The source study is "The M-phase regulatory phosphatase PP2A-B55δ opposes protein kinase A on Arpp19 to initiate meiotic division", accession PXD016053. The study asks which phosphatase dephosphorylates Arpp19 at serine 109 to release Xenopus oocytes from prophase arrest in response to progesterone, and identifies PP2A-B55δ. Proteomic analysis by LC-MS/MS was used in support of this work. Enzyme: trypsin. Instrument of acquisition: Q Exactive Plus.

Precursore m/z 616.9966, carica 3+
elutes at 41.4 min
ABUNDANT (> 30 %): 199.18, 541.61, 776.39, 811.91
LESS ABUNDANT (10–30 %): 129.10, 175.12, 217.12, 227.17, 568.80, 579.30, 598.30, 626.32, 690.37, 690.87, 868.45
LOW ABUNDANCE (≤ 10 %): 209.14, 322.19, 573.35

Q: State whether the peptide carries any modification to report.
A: Yes. Modification entry: deamidation on N7.

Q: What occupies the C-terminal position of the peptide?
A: The residue is arginine (R).

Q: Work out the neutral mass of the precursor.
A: 1847.968 Da; that is (m/z − 1.00728) times 3.

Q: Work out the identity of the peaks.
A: 175.12 = y1, 573.35 = y4, 568.80 = y9 2+, 626.32 = y10 2+, 690.37 = y11 2+, 776.39 = y13 2+, 811.91 = y14 2+, 541.61 = y14 3+, 868.45 = y15 2+, 579.30 = y15 3+, 227.17 = b2, 199.18 = a2, 690.87 = y11 2+ isotope

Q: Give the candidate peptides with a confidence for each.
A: ILAGDKN[+0.9840]YITADELRR
Reliability: 98%